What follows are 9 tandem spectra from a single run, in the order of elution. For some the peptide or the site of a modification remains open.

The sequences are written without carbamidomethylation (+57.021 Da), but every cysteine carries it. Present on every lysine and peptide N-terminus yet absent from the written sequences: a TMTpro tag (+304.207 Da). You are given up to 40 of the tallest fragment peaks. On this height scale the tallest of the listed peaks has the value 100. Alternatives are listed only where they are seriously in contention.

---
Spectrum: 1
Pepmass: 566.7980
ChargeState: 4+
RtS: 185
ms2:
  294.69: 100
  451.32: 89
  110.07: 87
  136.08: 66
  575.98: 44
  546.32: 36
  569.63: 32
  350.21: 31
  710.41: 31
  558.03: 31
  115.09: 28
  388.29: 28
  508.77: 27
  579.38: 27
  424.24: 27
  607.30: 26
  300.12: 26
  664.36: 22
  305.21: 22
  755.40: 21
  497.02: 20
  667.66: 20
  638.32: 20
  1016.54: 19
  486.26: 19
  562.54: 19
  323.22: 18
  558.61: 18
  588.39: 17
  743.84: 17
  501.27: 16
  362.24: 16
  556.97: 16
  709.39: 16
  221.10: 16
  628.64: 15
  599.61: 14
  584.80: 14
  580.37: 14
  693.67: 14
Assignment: GPSYGEDVSNTTTAQK with an M+1 precursor, 70%
Observed mass: 2263.163 Da (M+1 peak)
Peak assignments: 451.32 y1 | 136.08 immonium Y | 546.32 b3 | 579.38 y2 | 305.21 intact tag | 362.24 b1 | 709.39 b4

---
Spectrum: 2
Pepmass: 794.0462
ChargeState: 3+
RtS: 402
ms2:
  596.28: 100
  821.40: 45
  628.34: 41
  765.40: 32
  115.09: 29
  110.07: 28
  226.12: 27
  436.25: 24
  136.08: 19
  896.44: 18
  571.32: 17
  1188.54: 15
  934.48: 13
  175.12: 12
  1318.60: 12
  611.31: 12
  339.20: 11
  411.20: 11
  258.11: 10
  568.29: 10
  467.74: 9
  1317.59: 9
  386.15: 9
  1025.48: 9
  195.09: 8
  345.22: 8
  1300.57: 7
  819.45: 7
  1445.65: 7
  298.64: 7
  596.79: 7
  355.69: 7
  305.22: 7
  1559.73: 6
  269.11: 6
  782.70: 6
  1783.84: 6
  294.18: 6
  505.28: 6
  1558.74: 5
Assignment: MCPQLQQ(+0.98)YEMHGPEGLR with an M+1 precursor, 90%
PTMs: deamidation on Q7; Molecular formula: C95[13C]7H160N26[15N]2O31S3; Explained intensity: 83%; Bonds covered: 13 of 16; Protein's organism: Homo sapiens; Observed mass: 2379.117 Da (M+1 peak); Order not shown by the fragments: P3-Q4, P13-E14, G15-L16
Peak assignments: 596.28 b2 | 821.40 b4 | 628.34 y6 | 765.40 y7 | 110.07 immonium H | 226.12 int PQ | 436.25 b1 | 136.08 immonium Y | 896.44 y8 | 571.32 y5 | 1188.54 y10 | 934.48 b5 | 175.12 y1 | 611.31 y6-NH3 | 339.20 int PQL | 258.11 int QQ(+0.98) | 568.29 a2 | 1317.59 y11 | 386.15 int CPQ | 1025.48 y9 | 195.09 int HG | 345.22 y3 | 1300.57 y11-NH3 | 1445.65 y12 | 305.22 intact tag | 1559.73 y13 13C | 269.11 int MH | 1783.84 y15 | 1558.74 y13

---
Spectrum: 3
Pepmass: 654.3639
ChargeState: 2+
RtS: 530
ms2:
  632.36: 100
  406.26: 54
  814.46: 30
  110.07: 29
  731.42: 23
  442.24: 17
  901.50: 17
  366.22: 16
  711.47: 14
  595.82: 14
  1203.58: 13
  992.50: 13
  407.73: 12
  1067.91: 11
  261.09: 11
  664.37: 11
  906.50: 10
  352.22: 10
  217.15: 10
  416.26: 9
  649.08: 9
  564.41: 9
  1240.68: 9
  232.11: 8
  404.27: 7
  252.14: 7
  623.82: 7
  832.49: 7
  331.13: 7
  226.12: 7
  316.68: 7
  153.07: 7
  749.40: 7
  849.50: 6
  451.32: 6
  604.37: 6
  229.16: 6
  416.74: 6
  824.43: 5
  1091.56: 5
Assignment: TPEVTCVVV, 99%
PTMs: only the fixed ones; Molecular formula: C51[13C]7H99N11[15N]2O18S; Explained intensity: 43%; Bonds covered: 5 of 8; Observed mass: 1306.713 Da; Order not shown by the fragments: P2-E3, T5-C6
Peak assignments: 632.36 b3 | 406.26 b1 | 814.46 b5-H2O | 731.42 b4 | 992.50 b6 | 217.15 y2 | 604.37 a3 | 1091.56 b7

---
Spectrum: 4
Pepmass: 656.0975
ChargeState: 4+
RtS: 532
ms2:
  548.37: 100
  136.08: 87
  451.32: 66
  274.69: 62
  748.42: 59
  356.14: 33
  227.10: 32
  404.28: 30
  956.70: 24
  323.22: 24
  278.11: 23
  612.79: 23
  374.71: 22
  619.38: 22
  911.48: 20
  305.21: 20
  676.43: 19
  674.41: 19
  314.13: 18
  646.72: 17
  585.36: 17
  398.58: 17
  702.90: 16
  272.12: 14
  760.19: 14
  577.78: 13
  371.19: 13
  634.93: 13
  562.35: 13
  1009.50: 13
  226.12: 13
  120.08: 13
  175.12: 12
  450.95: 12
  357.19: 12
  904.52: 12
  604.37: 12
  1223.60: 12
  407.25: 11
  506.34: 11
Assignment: VTNEYNESLLYSPEEPK with an M+1 precursor, 90%
PTMs: only the fixed ones; Molecular formula: C105[13C]14H184N22[15N]4O39; Explained intensity: 59%; Bonds covered: 6 of 16; Protein's organism: Homo sapiens; Observed mass: 2620.361 Da (M+1 peak); Order not shown by the fragments: T2-N3, N6-E15
Peak assignments: 548.37 y2 | 136.08 immonium Y | 451.32 y1 | 274.69 y2^2+ | 748.42 b4 | 356.14 int PEE | 227.10 int PE | 404.28 b1 | 278.11 int YN | 619.38 b3 | 911.48 b5 | 305.21 intact tag | 314.13 int SPE | 1223.60 b8-H2O

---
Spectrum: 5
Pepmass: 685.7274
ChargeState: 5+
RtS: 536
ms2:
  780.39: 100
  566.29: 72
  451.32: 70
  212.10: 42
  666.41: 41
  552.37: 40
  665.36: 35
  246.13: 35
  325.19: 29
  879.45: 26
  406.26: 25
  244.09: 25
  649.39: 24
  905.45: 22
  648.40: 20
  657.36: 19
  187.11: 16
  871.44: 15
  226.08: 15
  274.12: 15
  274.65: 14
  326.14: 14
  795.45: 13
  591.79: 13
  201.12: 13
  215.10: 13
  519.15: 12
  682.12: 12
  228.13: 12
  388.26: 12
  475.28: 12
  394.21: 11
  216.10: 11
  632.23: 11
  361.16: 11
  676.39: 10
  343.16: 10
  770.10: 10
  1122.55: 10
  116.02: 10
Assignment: TCVDVNECDLNPNICLSGTCENTK with an M+3 precursor, 90%
PTMs: only the fixed ones; Molecular formula: C126[13C]14H231N35[15N]4O51S4; Explained intensity: 83%; Bonds covered: 10 of 23; Protein's organism: Homo sapiens; Observed mass: 3423.601 Da (M+3 peak); Order not shown by the fragments: N6-E7, C8-C20
Peak assignments: 780.39 b4 | 566.29 b2 | 451.32 y1 | 212.10 int NP | 666.41 y3 | 552.37 y2 | 665.36 b3 | 246.13 int IC-CO | 325.19 int LNP | 879.45 b5 | 406.26 b1 | 244.09 int NE | 649.39 y3-NH3 | 648.40 y3-H2O | 187.11 int VD-CO | 226.08 int NE-H2O | 274.12 int IC | 326.14 int NPN | 795.45 y4 | 591.79 y8-H2O^2+ | 201.12 int LS | 215.10 int VD | 519.15 int NECD | 228.13 int LN | 216.10 int NT | 361.16 int CLS | 343.16 int VNE | 1122.55 b7

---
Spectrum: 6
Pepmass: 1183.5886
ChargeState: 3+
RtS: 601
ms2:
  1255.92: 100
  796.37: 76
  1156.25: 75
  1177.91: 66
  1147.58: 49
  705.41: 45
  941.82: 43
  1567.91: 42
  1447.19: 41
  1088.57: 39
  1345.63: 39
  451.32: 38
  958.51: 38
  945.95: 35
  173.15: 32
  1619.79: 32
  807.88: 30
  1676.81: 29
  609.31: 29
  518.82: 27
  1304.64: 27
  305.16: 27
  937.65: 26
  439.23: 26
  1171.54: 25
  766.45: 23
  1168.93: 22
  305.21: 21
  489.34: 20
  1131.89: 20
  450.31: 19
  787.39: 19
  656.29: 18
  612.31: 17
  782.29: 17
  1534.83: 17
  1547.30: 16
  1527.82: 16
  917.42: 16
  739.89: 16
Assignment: AITDLSLQ(+0.98)ETSADEM(+15.99)TFREGHQWEK with an M+1 precursor, 35%; AITDLSLQETSADEM(+15.99)TFREGHQ(+0.98)WEK with an M+1 precursor, 25%
Observed mass: 3547.744 Da (M+1 peak)
Peak assignments for the first candidate: 705.41 b4 | 1088.57 y6 | 451.32 y1 | 609.31 y7^2+ | 766.45 y3 | 305.21 intact tag | 489.34 b2

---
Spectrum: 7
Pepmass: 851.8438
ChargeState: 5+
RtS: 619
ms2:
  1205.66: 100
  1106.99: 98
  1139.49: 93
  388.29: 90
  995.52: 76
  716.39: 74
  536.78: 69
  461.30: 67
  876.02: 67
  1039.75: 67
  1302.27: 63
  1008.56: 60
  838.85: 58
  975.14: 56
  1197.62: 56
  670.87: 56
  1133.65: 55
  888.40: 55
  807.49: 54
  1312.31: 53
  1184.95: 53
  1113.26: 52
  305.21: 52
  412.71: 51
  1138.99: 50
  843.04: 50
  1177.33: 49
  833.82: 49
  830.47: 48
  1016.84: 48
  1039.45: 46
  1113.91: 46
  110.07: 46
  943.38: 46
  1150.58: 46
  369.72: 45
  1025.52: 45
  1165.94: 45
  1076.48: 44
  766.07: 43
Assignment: GSYM(+15.99)EVEDN(+0.98)RSQVETDDLILKPGVVHVIDVDR with an M+2 precursor, 35%; GSYM(+15.99)EVEDNRSQ(+0.98)VETDDLILKPGVVHVIDVDR with an M+2 precursor, 5%
Observed mass: 4254.183 Da (M+2 peak)
Peak assignments for the first candidate: 1205.66 y11 | 1139.49 b17^2+ 13C | 716.39 y6 | 876.02 y13^2+ | 888.40 b5 | 305.21 intact tag | 1138.99 b17^2+ | 1016.84 b21^3+ | 110.07 immonium H

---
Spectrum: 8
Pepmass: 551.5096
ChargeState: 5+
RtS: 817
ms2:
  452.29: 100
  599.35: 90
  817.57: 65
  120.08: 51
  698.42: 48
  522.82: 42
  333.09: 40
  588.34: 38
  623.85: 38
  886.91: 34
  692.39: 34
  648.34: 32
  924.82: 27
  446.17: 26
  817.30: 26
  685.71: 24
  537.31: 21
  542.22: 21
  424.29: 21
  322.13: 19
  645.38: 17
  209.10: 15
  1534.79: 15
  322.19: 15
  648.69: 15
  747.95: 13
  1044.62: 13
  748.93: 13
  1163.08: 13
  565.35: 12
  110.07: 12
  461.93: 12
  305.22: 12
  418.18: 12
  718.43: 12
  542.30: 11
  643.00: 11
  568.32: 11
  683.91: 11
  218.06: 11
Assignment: FFVLCGDLIHAMPGKPWR with an M+1 precursor, 99%
PTMs: only the fixed ones; Molecular formula: C117[13C]14H200N28[15N]4O28S2; Explained intensity: 63%; Bonds covered: 9 of 17; Protein's organism: Homo sapiens; Observed mass: 2752.512 Da (M+1 peak); Order not shown by the fragments: L4-D7, P13-R18
Peak assignments: 452.29 b1 | 599.35 b2 | 120.08 immonium F | 698.42 b3 | 522.82 y6^2+ | 333.09 int CGD | 588.34 y7^2+ | 623.85 y8^2+ | 692.39 y9^2+ | 446.17 int LCGD | 685.71 y15^3+ | 537.31 y11^3+ | 424.29 a1 | 209.10 int HA | 322.19 int IHA | 1044.62 y6 | 748.93 y10^2+ | 110.07 immonium H | 461.93 y9^3+ | 218.06 int CG

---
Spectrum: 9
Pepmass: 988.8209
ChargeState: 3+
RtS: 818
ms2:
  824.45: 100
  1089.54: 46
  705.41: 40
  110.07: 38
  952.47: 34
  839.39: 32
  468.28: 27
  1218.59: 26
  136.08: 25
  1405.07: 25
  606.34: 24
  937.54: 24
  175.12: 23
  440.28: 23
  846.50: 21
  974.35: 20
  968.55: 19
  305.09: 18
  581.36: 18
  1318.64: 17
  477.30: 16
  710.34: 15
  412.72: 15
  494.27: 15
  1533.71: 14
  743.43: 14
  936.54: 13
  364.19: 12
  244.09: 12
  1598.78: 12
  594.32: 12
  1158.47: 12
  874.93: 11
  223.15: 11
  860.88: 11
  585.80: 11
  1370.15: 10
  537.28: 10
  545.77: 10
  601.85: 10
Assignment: YIQDIYSCGEIVEHLEESTAFR with an M+1 precursor, 99%
PTMs: only the fixed ones; Molecular formula: C125[13C]7H200N30[15N]2O43S; Explained intensity: 61%; Bonds covered: 12 of 21; Protein's organism: Homo sapiens; Observed mass: 2963.441 Da (M+1 peak); Order not shown by the fragments: Q3-D4, Y6-E10, I11-V12, E17-S18, T19-F21
Peak assignments: 824.45 b4 | 1089.54 y9 | 110.07 immonium H | 952.47 y8 | 839.39 y7 | 468.28 b1 | 1218.59 y10 | 136.08 immonium Y | 937.54 b5 | 175.12 y1 | 440.28 a1 | 305.09 int SCG | 581.36 b2 | 710.34 y6 | 494.27 y4 | 1533.71 b10 | 364.19 int IYS | 244.09 int QD | 1598.78 y14-H2O

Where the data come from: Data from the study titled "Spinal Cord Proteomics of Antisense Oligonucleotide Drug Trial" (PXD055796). Taxonomy: Homo sapiens. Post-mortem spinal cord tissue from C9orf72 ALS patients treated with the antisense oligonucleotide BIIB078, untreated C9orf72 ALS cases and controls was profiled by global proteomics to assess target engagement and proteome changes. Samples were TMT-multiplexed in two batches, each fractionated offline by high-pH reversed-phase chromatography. Sample conditions: run type: fraction series; material: spinal cord tissue; extract: high-pH reversed-phase peptide fraction; fraction: 62. Enzymatic digestion was performed using trypsin. Setup: Orbitrap Astral, HCD.